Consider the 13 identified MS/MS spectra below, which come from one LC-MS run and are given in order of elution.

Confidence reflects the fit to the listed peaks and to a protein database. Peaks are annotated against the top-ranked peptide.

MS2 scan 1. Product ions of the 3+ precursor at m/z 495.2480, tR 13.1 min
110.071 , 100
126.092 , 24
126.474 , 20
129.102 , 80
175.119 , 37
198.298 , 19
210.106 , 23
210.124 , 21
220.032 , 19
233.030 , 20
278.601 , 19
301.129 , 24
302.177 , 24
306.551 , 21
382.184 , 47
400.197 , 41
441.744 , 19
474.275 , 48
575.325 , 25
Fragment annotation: 110.07 imm H | 175.12 y1 | 301.13 b2 | 382.18 b3-H2O | 400.20 b3 | 474.28 y5 | 575.33 y6
Putative peptide: HYVPAEDPTGGGKR, probability 0.90
Elemental formula: C64H98N20O21
Precursor mass error: +0.4 ppm
Matched intensity: 51%
From protein: HMG box domain-containing protein (PTTT1_LOCUS4182, A0A8J9TDQ7)
Location: 36-49

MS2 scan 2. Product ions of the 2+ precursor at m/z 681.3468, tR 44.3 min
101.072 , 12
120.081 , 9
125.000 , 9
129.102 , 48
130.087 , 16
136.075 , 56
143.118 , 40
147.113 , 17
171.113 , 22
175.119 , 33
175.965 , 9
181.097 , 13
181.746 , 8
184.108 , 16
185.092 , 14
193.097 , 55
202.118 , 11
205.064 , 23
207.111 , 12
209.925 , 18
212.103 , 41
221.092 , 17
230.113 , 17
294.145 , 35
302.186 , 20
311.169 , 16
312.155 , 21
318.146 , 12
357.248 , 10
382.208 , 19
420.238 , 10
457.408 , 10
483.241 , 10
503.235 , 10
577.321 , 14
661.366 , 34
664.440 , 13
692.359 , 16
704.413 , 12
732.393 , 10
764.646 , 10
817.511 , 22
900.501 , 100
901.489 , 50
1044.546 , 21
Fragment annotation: 120.08 imm F | 143.12 a2 | 171.11 b2 | 175.12 y1 | 311.17 b4-CH4SO | 318.15 b3 | 661.37 y5 | 900.50 y8 | 1044.55 y10
Putative peptide: AVM(+15.99)GSPAAPEFIR, probability 0.99
Elemental formula: C60H96N16O18S
Precursor mass error: -1.4 ppm
Matched intensity: 29%
From protein: indole-3-glycerol-phosphate synthase (PTTT1_LOCUS3178, A0A8J9T501)
Location: 344-356

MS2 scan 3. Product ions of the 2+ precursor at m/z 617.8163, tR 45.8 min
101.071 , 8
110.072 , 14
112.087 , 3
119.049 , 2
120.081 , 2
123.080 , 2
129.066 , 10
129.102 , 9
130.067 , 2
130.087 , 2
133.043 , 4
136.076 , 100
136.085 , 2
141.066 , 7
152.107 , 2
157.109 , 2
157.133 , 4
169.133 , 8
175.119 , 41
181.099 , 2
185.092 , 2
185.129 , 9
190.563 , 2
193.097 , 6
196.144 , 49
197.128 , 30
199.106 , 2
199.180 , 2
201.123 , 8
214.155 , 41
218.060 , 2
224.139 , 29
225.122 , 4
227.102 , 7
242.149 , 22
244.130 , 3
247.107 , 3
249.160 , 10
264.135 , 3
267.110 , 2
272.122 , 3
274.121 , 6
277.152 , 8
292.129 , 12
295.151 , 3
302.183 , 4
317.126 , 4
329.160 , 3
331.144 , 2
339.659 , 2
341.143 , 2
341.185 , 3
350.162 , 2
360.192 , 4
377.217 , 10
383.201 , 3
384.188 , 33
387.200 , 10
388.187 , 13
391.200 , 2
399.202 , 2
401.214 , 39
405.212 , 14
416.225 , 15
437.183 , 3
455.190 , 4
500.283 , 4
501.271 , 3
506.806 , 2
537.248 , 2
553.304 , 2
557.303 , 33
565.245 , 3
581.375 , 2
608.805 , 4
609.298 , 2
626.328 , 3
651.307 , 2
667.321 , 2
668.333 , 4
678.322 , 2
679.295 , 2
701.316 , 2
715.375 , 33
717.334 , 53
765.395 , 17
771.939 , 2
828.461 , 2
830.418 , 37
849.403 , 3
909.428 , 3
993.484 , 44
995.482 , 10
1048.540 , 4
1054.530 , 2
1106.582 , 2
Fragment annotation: 101.07 a1 | 112.09 imm R-NH3 | 133.04 imm C(cam) | 136.08 imm Y | 157.11 y1-H2O | 169.13 internal VP-CO | 175.12 y1 | 197.13 internal VP | 199.11 internal PE-CO | 214.16 a2 | 218.06 internal C(+57.02)G | 224.14 b2-H2O | 225.12 b2-NH3 | 227.10 internal PE | 242.15 b2 | 249.16 internal LY-CO | 274.12 internal LC(+57.02) | 277.15 internal LY | 317.13 internal C(+57.02)GV | 331.14 internal LC(+57.02)G | 350.16 y6-H2O^2+ | 377.22 a3 | 383.20 y3-H2O | 384.19 y3-NH3 | 387.20 b3-H2O | 388.19 b3-NH3 | 401.21 y3 | 405.21 b3 | 437.18 internal YLC(+57.02) | 500.28 y4 | 501.27 b4-NH3 | 557.30 y5 | 608.81 precursor-H2O^2+ | 609.30 precursor-NH3^2+ | 678.32 b5 | 717.33 y6 | 830.42 y7 | 993.48 y8
Putative peptide: QLYLC(+57.02)GVPER, probability 0.99
Elemental formula: C54H87N15O16S
Precursor mass error: +0.4 ppm
Matched intensity: 68%
From protein: Aminoacyl-transfer RNA synthetases class-II family profile domain-containing protein (PHATRDRAFT_44902, B7FW24)
Location: 291-300

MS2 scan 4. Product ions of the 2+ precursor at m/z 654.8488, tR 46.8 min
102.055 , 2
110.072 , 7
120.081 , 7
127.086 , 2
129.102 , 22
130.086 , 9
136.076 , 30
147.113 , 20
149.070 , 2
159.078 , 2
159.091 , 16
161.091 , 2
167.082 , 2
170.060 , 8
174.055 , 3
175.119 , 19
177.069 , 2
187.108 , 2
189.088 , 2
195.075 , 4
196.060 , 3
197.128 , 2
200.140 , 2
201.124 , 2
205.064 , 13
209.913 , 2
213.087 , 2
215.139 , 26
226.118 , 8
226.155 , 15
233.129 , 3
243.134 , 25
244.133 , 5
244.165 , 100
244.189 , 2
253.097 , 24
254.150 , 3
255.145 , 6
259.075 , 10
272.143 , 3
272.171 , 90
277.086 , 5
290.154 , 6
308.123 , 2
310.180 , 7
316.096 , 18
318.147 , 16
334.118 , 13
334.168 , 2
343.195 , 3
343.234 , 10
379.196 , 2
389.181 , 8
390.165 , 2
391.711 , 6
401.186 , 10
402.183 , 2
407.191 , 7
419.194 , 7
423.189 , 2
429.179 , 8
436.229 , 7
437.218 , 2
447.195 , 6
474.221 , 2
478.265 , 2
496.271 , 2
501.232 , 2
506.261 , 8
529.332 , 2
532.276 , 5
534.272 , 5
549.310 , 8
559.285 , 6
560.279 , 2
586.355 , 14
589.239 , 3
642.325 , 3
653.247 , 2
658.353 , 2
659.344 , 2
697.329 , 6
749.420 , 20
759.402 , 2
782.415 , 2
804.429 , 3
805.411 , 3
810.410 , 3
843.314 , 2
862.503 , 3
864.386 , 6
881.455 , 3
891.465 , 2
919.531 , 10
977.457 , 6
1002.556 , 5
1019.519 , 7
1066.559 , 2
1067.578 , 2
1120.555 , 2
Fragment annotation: 102.06 imm E | 129.10 y1-H2O | 130.09 y1-NH3 | 136.08 imm Y | 147.11 y1 | 215.14 a2 | 226.16 y2-H2O | 243.13 b2 | 244.17 y2 | 308.12 internal YGS | 318.15 internal M(+15.99)GL | 343.20 internal GSVV | 343.23 y3 | 390.17 b3 | 407.19 internal YGSV | 419.19 a4 | 429.18 b4-H2O | 447.20 b4 | 529.33 y5 | 532.28 a5 | 560.28 b5 | 586.36 y6 | 659.34 b6-CH4SO | 749.42 y7 | 862.50 y8 | 919.53 y9 | 1002.56 y10-CH4SO | 1066.56 y10
Putative peptide: IEM(+15.99)GLYGSVVPK, probability 0.99
Elemental formula: C59H97N13O18S
Precursor mass error: +2.7 ppm
Matched intensity: 45%
From protein: Peptidyl-prolyl cis-trans isomerase (PHATRDRAFT_44585, B7FUK7)
Location: 20-31

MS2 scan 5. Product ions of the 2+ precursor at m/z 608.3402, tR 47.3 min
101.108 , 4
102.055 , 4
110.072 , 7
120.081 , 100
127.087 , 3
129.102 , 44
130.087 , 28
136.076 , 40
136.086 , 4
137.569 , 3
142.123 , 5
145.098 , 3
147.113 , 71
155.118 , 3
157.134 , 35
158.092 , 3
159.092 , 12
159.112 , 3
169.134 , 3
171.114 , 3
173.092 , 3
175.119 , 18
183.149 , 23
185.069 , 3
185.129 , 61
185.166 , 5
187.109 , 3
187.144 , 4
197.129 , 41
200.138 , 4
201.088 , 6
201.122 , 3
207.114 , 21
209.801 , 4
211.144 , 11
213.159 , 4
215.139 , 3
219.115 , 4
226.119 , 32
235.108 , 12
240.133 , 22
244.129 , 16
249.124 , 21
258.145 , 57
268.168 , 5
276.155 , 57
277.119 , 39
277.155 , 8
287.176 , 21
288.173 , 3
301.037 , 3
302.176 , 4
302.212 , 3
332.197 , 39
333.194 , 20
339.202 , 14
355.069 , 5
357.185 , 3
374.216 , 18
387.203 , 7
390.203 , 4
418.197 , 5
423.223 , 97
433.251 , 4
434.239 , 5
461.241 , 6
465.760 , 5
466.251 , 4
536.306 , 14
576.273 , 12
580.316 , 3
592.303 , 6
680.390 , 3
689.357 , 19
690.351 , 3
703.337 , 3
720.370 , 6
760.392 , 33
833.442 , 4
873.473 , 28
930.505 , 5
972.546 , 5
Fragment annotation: 101.11 imm K | 129.10 y1-H2O | 130.09 y1-NH3 | 147.11 y1 | 159.09 imm W | 187.14 a2 | 197.13 b2-H2O | 215.14 b2 | 268.17 b3-H2O | 333.19 y2 | 434.24 y3 | 465.76 y8^2+ | 592.30 y5 | 703.34 y6-NH3 | 720.37 y6 | 833.44 y7 | 930.51 y8
Putative peptide: LTAPIQSATWK, probability 0.99
Elemental formula: C56H90N14O16
Precursor mass error: -0.1 ppm
Matched intensity: 21%
From protein: CS domain-containing protein (PHATRDRAFT_44999, B7FV81)
Location: 155-165

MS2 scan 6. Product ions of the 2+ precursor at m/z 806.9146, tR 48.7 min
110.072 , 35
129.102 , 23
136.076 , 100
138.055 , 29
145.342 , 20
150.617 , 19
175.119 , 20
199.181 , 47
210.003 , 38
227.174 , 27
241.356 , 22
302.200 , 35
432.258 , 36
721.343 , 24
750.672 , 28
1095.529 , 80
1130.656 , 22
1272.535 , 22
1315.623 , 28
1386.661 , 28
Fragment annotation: 136.08 imm Y | 175.12 y1 | 199.18 a2 | 227.17 b2 | 432.26 y4 | 721.34 y7 | 1095.53 y11 | 1315.62 y13 | 1386.66 y14
Putative peptide: LLAGYSSSISSDGISR, probability 0.90
Elemental formula: C68H113N19O26
Precursor mass error: +2.6 ppm
Matched intensity: 57%
From protein: PAS domain-containing protein (PHATRDRAFT_43618, B7FSW1)
Location: 9-24

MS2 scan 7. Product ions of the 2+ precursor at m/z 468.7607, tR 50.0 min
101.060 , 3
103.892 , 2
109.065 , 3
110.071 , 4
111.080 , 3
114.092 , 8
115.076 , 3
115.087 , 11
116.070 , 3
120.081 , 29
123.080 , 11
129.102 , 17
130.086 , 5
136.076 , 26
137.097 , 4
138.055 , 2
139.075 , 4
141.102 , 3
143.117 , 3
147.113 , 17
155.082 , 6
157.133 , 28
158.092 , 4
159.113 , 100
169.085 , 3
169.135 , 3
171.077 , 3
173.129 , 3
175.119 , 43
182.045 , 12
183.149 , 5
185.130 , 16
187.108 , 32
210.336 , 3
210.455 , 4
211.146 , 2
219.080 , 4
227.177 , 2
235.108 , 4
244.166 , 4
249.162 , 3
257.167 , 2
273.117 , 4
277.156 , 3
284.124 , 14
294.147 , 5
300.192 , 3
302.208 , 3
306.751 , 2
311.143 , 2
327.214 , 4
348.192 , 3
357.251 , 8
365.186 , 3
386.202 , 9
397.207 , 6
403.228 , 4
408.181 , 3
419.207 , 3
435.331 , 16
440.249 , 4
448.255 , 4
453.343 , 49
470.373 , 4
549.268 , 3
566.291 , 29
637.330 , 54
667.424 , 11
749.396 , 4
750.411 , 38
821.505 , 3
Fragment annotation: 136.08 imm Y | 157.13 internal IA-CO | 158.09 y1-NH3 | 159.11 a2 | 175.12 y1 | 185.13 internal IA | 187.11 b2 | 235.11 internal AY | 249.16 internal YL-CO | 273.12 y2-NH3 | 277.16 internal YL | 300.19 b3 | 348.19 internal IAY | 386.20 y3-NH3 | 403.23 y3 | 549.27 y4-NH3 | 566.29 y4 | 637.33 y5 | 750.41 y6
Putative peptide: SVIAYLDR, probability 0.99
Elemental formula: C42H69N11O13
Precursor mass error: -0.8 ppm
Matched intensity: 55%

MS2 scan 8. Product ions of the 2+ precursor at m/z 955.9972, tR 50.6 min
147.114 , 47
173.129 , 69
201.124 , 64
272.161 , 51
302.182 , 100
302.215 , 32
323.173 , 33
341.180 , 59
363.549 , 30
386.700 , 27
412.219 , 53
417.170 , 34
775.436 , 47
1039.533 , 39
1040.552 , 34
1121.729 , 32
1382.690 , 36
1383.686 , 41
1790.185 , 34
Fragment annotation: 147.11 y1 | 173.13 a2 | 201.12 b2 | 272.16 b3 | 341.18 b4-H2O | 412.22 b5-H2O | 417.17 internal SSNQ | 775.44 y7 | 1039.53 y9 | 1382.69 y12 | 1383.69 y12 13C
Putative peptide: SIASAVTNQTYSSNQVLK, probability 0.90
Elemental formula: C81H135N23O30
Precursor mass error: +2.8 ppm
Matched intensity: 63%
From protein: Uncharacterized protein (PHATRDRAFT_50512, B7GEC0)
Location: 219-236

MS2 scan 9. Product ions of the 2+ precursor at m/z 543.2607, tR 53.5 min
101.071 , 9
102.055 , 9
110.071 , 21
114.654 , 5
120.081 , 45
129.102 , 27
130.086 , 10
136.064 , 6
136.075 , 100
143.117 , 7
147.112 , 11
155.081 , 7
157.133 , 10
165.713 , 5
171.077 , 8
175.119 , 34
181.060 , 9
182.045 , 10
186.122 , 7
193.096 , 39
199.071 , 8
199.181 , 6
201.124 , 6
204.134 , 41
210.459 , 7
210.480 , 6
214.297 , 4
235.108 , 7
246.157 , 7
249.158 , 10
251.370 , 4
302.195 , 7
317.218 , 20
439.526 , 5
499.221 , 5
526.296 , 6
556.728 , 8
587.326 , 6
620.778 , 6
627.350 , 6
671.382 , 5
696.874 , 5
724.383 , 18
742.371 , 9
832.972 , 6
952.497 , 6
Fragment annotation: 102.06 a1 | 120.08 imm F | 129.10 y1-H2O | 130.09 y1-NH3 | 136.08 imm Y | 147.11 y1 | 186.12 y2-H2O | 204.13 y2 | 317.22 y3 | 627.35 y5 | 742.37 y6
Putative peptide: EDVDFYLGK, probability 0.99
Elemental formula: C50H72N10O17
Precursor mass error: -0.8 ppm
Matched intensity: 47%
From protein: Uncharacterized protein (PHATRDRAFT_23687, B7GCP8)
Location: 42-50

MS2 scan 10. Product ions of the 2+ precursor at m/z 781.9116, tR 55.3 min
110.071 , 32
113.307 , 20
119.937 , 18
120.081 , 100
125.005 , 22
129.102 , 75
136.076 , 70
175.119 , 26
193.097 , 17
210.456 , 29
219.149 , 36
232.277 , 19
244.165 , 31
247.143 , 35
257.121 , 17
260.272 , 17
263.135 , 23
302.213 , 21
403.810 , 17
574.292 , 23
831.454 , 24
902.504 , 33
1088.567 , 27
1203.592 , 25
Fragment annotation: 120.08 imm F | 175.12 y1 | 219.15 a2 | 247.14 b2 | 831.45 y8 | 902.50 y9 | 1088.57 y11 | 1203.59 y12
Putative peptide: VFIDGEAGTTGLQVR, probability 0.90
Elemental formula: C68H111N19O23
Precursor mass error: -0.9 ppm
Matched intensity: 40%
From protein: Uncharacterized protein (PTTT1_LOCUS6797, A0A8J9SZC6)
Location: 41-55

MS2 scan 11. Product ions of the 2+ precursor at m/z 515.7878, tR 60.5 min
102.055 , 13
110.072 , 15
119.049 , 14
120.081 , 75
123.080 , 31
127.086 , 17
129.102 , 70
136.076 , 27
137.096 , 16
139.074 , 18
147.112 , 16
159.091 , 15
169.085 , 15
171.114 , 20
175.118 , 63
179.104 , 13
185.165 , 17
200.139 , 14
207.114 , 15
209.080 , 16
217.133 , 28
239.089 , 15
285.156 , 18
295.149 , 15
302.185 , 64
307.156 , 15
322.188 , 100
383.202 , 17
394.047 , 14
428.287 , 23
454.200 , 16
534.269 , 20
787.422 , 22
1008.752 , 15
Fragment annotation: 120.08 imm F | 171.11 b2 | 175.12 y1 | 285.16 b3 | 322.19 y2 | 534.27 y4
Putative peptide: LGNIVPDFR, probability 0.95
Elemental formula: C47H75N13O13
Precursor mass error: +0.3 ppm
Matched intensity: 33%
From protein: Thioredoxin domain-containing protein (PHATRDRAFT_50084, B7GCV6)
Location: 26-34

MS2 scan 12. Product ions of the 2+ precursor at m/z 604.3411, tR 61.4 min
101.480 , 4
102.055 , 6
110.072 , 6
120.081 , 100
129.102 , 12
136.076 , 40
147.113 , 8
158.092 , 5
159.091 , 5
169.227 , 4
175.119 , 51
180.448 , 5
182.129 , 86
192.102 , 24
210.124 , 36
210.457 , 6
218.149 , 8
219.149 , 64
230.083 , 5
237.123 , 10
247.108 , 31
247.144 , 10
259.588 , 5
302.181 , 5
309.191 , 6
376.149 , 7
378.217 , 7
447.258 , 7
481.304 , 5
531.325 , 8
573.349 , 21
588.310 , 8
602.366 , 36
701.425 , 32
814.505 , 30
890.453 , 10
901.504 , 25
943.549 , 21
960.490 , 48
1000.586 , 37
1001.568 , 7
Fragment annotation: 102.06 imm E | 136.08 imm Y | 158.09 y1-NH3 | 175.12 y1 | 237.12 a2 | 247.11 b2-H2O | 376.15 b3-H2O | 531.33 y5 | 588.31 b5-H2O | 602.37 y6 | 701.43 y7 | 814.51 y8 | 943.55 y9
Putative peptide: YTELVASLGVR, probability 0.90
Elemental formula: C54H90N14O17
Precursor mass error: +5.6 ppm
Matched intensity: 34%
From protein: 30S ribosomal protein S15 (PTTT1_LOCUS47461, A0A8J9SE91)
Location: 75-85

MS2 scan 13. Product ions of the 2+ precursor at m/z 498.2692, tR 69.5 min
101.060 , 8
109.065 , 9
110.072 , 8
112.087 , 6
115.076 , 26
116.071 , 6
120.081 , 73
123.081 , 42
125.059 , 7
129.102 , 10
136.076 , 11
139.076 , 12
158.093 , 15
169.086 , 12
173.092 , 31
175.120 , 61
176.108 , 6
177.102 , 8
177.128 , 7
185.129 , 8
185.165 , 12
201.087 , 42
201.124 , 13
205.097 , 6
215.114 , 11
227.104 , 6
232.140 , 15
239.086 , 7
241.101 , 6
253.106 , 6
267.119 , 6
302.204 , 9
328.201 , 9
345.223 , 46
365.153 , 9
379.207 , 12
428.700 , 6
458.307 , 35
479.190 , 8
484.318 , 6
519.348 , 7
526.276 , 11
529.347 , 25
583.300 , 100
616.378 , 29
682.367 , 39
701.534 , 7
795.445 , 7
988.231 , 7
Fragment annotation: 112.09 imm R-NH3 | 120.08 imm F | 158.09 y1-NH3 | 173.09 a2 | 175.12 y1 | 177.10 internal GF-CO | 185.13 internal AL | 201.09 b2 | 205.10 internal GF | 379.21 y3 | 526.28 y4 | 583.30 y5 | 682.37 y6 | 795.45 y7
Putative peptide: EALVGFGFR, probability 0.98
Elemental formula: C47H70N12O12
Precursor mass error: +0.2 ppm
Matched intensity: 48%
From protein: NECAP PHear domain-containing protein (PHATRDRAFT_44521, B7FUE2)
Location: 113-121

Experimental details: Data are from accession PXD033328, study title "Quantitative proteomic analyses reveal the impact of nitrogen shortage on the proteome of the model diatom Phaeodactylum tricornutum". Sample from Phaeodactylum tricornutum. The study provides a reference proteome of the model diatom Phaeodactylum tricornutum under nitrogen shortage. Cells were grown for 7 days in triplicate flasks in nitrogen-rich (10N10P) or nitrate-free (00N10P) artificial seawater medium, and proteomes were compared by label-free quantitative proteomics. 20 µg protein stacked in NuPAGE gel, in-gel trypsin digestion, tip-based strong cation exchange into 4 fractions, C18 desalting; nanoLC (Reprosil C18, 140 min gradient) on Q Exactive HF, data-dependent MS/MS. Sample details: strain: Pt1 CCMP2561; material: cells; time: 7 days. Digestion was done with trypsin. The fragmentation method was HCD, and the measurements were made on Q Exactive HF.